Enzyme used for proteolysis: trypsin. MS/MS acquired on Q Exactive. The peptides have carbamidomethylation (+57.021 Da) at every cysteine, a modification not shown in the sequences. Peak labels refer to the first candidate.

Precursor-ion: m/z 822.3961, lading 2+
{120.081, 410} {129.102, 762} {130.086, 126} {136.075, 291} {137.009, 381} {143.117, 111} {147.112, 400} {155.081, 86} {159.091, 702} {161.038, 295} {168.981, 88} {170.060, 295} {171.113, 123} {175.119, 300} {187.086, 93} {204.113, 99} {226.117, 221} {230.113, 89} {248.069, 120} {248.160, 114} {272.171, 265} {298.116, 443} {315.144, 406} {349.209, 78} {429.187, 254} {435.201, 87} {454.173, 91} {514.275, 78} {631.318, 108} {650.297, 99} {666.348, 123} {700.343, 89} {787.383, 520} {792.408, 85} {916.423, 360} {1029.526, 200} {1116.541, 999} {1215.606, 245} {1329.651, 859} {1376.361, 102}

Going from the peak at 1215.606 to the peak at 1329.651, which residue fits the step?
The residue mass of asparagine (N) is 114.043, which matches the gap of 114.045.

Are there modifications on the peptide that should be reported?
Nope.

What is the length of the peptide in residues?
Residue count: 13.

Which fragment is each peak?
175.119: y1 | 272.171: y2 | 514.275: y4 | 787.383: y6 | 916.423: y7 | 1116.541: y9 | 1215.606: y10 | 1329.651: y11 | 315.144: b2 | 429.187: b3 | 298.116: b2-NH3 | 226.117: internal QP | 159.091: imm. W

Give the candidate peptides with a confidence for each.
WQNVSLESWNQPR - firm, 99%

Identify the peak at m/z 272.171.
m/z 272.171 is due to y2, that is, the last 2 residues (PR), charge 1+.

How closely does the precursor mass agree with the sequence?
Calc. m/z 822.3999, error -4.6 ppm.